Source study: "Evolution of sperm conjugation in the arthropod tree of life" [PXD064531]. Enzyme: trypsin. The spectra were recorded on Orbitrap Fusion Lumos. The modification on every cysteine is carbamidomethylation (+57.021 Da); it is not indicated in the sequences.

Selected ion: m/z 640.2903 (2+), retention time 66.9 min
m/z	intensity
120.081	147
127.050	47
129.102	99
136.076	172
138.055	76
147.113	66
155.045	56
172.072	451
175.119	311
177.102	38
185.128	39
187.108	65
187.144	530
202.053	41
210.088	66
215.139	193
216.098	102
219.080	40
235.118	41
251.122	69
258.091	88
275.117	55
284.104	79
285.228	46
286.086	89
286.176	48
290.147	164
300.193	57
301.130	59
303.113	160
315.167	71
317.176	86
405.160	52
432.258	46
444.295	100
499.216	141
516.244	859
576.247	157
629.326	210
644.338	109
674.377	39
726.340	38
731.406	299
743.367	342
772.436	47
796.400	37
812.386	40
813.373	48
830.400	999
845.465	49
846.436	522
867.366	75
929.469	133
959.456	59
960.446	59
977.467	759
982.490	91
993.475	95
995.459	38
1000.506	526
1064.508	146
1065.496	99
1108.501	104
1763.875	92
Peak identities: y1 +R (175.119), y2 +D (290.147), y4 +PE (516.244), y5 +L (629.326), y5++ (315.167), y6 +N (743.367), y7 +S (830.400), y8 +F (977.467), y9 +M (1108.501), b2 +GN (172.072), b3 +M (303.113), y4-NH3 (499.216), y6-NH3 (726.340), y7-H2O (812.386), y7-NH3 (813.373), y8-H2O (959.456), y8-NH3 (960.446), b2-NH3 (155.045), b3-NH3 (286.086), a3 (275.117), immonium F (120.081)
Likeliest peptide: GNMFSNLPEDR (99%)
Elemental formula: C53H82N16O19S; Theoretical neutral mass: 1278.5663 Da; Precursor mass error: -0.2 ppm; Share of listed intensity explained: 51%; Bond coverage: 8 of 10; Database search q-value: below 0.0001; Residues whose order the peaks leave open: G1-N2, P8-E9